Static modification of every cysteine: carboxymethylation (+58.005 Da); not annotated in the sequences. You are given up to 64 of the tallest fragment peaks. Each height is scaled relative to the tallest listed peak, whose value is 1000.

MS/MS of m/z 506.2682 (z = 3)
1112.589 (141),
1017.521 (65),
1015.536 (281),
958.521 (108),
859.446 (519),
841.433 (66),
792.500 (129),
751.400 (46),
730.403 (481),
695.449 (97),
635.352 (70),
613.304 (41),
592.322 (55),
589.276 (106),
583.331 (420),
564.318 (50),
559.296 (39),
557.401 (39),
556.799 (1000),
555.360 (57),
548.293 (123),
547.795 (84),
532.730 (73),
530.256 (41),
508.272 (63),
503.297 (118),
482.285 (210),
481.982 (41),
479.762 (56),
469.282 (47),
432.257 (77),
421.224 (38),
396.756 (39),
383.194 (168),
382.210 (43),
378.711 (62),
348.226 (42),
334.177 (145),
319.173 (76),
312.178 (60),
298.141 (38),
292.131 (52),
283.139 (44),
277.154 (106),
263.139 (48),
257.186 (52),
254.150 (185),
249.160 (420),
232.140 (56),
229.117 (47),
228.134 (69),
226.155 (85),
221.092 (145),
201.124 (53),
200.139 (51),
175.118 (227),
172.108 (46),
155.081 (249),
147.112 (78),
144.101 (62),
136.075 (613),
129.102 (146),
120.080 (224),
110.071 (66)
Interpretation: IYGAPGVEFTGLHR
Estimated probability: 0.99
PTMs: none | Molecular formula: C70H105N19O19 | Theoretical neutral mass: 1515.7834 Da | Precursor mass error: -0.4 ppm | Intensity explained: 74% | Organism: Homo sapiens | Measured neutral mass: 1515.783 Da | Order taken from the database: I1-Y2, G11-L12
Ion assignments: 556.799: y10^2 | 136.075: Y immonium | 859.446: y7 | 730.403: y6 | 583.331: y5 | 249.160: a2 | 1015.536: y9 | 155.081: int PG | 175.118: y1 | 120.080: F immonium | 482.285: y4 | 254.150: int PGV | 383.194: int PGVE | 334.177: b3 | 221.092: int YG | 1112.589: y10 | 958.521: y8 | 277.154: b2 | 547.795: y10-H2O^2 | 110.071: H immonium | 841.433: y7-H2O | 508.272: y9^2 | 312.178: y2 | 479.762: y8^2 | 592.322: y11^2 | 201.124: int VE-CO | 292.131: int YGA | 229.117: int VE | 283.139: int GAPG | 559.296: b6 | 421.224: y7-H2O^2

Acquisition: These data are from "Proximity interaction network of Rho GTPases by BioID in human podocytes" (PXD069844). Taxonomy: Homo sapiens. Experimental condition: material: immortalized podocytes, streptavidin pulldown; treatment: BioID bait Rac1; genotype: nucleotide-free mutant. Enzyme used for proteolysis: trypsin. Spectra from Orbitrap Fusion.